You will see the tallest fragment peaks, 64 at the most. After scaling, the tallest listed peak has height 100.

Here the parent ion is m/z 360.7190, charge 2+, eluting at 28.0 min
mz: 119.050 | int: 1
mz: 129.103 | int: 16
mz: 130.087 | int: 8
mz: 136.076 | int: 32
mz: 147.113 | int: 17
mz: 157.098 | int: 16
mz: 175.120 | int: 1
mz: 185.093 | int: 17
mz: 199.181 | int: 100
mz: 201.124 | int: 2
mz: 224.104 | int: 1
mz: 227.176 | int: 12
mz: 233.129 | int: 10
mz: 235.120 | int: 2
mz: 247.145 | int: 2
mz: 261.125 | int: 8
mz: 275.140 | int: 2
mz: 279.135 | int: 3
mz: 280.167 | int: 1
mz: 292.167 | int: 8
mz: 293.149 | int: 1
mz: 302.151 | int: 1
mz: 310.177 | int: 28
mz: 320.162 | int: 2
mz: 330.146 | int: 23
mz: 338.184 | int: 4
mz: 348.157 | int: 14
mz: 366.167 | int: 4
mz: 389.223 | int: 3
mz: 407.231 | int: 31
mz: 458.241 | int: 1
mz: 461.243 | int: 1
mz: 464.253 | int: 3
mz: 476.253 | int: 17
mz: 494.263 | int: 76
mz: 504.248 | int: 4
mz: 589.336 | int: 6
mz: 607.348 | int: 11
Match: LISPYK [confident]
Modified residues: none
Molecular formula: C35H57N7O9
Precursor mass error: +2.3 ppm
Bond coverage: 5 of 5
Organism: Homo sapiens
Neutral mass: 719.423 Da
Residues whose order the peaks leave open: none
Assigned peaks: 129.103 -> y1-H2O; 130.087 -> y1-NH3; 136.076 -> imm(Y); 147.113 -> y1; 157.098 -> internal SP-CO; 185.093 -> internal SP; 199.181 -> a2; 201.124 -> internal IS; 227.176 -> b2; 233.129 -> internal PY-CO; 261.125 -> internal PY; 292.167 -> y2-H2O; 293.149 -> y2-NH3; 310.177 -> y2; 330.146 -> internal SPY-H2O; 348.157 -> internal SPY; 389.223 -> y3-H2O; 407.231 -> y3; 461.243 -> internal ISPY; 476.253 -> y4-H2O; 494.263 -> y4; 589.336 -> y5-H2O; 607.348 -> y5

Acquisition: The sample derives from Homo sapiens. Protease for the digest: trypsin. Fragmentation technique: HCD.